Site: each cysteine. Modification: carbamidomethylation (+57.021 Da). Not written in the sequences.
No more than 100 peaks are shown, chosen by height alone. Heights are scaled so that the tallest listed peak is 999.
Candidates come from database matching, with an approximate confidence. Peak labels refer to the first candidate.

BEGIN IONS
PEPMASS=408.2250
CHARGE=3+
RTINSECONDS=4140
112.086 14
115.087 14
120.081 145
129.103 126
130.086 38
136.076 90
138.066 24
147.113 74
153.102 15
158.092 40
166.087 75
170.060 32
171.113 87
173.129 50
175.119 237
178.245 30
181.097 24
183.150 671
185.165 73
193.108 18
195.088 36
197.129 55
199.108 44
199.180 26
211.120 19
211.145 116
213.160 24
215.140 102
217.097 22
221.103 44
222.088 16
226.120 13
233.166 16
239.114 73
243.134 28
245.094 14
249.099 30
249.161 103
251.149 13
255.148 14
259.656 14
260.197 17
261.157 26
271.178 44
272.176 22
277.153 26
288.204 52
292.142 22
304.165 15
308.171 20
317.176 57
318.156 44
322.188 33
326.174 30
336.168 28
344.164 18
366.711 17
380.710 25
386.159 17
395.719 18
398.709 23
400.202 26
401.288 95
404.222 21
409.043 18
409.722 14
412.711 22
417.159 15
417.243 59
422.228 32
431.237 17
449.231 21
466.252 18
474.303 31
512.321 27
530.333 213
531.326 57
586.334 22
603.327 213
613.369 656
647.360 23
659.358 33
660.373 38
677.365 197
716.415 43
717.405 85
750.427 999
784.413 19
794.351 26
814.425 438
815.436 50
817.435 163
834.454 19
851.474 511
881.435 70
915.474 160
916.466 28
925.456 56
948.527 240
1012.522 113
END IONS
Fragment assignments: 175.119 (y1 +R); 288.204 (y2 +L); 401.288 (y3 +L); 530.333 (y4 +E); 677.365 (y5 +M(ox)); 814.425 (y6 +H); 915.474 (y7 +T); 1012.522 (y8 +P); 211.145 (b2 +PL); 158.092 (y1-NH3); 271.178 (y2-NH3); 512.321 (y4-H2O); 613.369 (y5-CH4SO); 659.358 (y5-H2O); 750.427 (y6-CH4SO); 398.709 (y6-H2O++); 851.474 (y7-CH4SO); 449.231 (y7-H2O++); 948.527 (y8-CH4SO); 183.150 (a2); 318.156 (int PTH-H2O); 336.168 (int PTH); 112.086 (imm. R-NH3)
ID: PLPTHM(ox)ELLR
Est. probability: 99%
Modifications: oxidation on M6 | Calculated monoisotopic mass: 1221.6540 Da | Precursor error: -0.7 ppm | Share of listed intensity explained: 61% | Bonds covered: 8 of 9 | Protein: Uncharacterized protein (g.1235, A0A1B6H1B5) | Precursor neutral mass: 1221.653 Da | Order taken from the database: P1-L2

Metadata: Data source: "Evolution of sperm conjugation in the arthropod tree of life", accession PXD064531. Recorded for this sample: organism: Cuerna striata; material: spermatostyles (pooled from several males); extract: SDS-PAGE gel slice, in-gel tryptic digest; fraction: gel slice 2. The protease here was trypsin. Acquisition was done on Orbitrap Fusion Lumos.